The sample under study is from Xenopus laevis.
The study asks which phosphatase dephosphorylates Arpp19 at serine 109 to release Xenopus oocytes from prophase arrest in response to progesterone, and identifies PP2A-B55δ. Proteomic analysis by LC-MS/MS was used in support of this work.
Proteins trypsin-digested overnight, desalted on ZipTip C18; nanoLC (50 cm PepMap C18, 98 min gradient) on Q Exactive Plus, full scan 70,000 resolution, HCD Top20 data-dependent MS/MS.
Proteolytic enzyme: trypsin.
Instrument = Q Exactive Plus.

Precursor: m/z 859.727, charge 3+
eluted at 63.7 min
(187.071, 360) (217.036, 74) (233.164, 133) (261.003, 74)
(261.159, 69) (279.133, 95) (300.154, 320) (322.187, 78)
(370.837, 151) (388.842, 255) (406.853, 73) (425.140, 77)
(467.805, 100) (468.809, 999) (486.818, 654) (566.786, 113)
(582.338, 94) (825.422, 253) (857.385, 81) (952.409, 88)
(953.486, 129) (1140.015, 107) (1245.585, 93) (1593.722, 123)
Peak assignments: y2 at 322.187 | y4 at 582.338 | y6 at 825.422 | y7 at 953.486 | y9 at 1245.585 | y12 at 1593.722 | b2 at 187.071 | b3 at 300.154 | y13-NH3²⁺ at 857.385 | int. DDGH at 425.140
Suggested sequence: GELFLDDGHSFNYEQNEFLFR (prob. 0.90)
Monoisotopic mass: 2576.1608 Da
Bond coverage: 8 of 20
Measured neutral mass: 2576.159 Da